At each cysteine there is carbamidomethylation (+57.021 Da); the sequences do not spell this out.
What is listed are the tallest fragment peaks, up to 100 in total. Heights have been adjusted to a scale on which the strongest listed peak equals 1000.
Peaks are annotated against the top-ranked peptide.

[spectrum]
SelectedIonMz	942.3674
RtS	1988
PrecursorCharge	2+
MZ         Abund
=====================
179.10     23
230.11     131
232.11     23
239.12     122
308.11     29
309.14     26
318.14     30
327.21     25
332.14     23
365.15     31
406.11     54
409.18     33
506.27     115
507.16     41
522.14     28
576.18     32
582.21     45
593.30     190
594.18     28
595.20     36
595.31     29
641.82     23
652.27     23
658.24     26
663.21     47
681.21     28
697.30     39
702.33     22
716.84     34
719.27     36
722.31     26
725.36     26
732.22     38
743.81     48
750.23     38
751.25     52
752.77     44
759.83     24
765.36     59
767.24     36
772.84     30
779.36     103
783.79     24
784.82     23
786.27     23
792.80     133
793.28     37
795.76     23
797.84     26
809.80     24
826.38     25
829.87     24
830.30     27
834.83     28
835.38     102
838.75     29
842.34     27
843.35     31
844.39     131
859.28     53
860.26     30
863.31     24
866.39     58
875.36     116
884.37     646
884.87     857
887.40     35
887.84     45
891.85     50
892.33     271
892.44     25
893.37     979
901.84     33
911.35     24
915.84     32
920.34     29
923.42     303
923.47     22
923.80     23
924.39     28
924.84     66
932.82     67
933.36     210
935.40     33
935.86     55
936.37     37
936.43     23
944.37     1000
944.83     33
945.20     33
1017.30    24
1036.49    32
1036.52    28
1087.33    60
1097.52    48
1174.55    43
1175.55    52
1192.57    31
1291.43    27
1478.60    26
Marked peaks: b2 at 239.12 | b3 at 406.11 | b4-H3PO4 at 409.18 | y4 at 506.27 | b4 at 507.16 | b5-H2O at 576.18 | y5 at 593.30 | b5 at 594.18 | b6-H2O at 663.21 | b6 at 681.21 | b7-H3PO4 at 750.23 | y7 at 779.36 | b8-H3PO4 at 863.31 | y8 at 866.39 | y16^2+ at 891.85 | precursor-H3PO4^2+ at 893.37 | b9-H3PO4 at 920.34 | y9 at 923.42 | precursor-H2O^2+ at 933.36 | y10 at 1036.52 | b10-H2O at 1087.33 | y12-H3PO4 at 1192.57 | b12 at 1291.43 | y14 at 1478.60
Proposed sequence: THS(+79.97)TSSS(+79.97)LGSGESPFSR [55%] or THS(+79.97)TSS(+79.97)SLGSGESPFSR [30%] or T(+79.97)HSTSSS(+79.97)LGSGESPFSR [5%]
The peaks do not settle the modification site.
Source protein: Protein NDRG3 (NDRG3, Q9UGV2) | Residues: 329-345 | Observed mass: 1882.720 Da

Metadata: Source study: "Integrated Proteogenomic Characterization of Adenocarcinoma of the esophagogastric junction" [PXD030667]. Sample source (organism): Homo sapiens. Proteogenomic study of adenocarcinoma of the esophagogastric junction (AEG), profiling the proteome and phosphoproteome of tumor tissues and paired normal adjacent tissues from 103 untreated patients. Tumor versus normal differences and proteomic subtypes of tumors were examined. Proteins were digested with trypsin. MS instrument: autoflex.